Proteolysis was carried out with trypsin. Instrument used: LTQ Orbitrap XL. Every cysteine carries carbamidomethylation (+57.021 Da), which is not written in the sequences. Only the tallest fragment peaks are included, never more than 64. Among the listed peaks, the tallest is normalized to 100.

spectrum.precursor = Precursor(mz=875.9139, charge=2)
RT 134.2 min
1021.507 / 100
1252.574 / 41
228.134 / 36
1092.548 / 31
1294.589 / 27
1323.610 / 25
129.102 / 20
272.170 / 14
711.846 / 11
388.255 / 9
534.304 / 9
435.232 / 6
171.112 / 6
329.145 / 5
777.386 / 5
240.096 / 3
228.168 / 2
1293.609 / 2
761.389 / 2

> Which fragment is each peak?
y_2 +PR 272.170, y_3 +Y 435.232, y_4 +V 534.304, y_7 +GAD 777.386, y_9 +PF 1021.507, y_10 +A 1092.548, y_11 +C 1252.574, y_12 +A 1323.610, b_2 +VA 171.112, internal-AEQ 329.145

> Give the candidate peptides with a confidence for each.
* VAEQACAPFGADVYPR: high

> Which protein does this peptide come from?
Oxygen-dependent coproporphyrinogen-III oxidase (hemF, Q88RQ6), residues 148 to 163.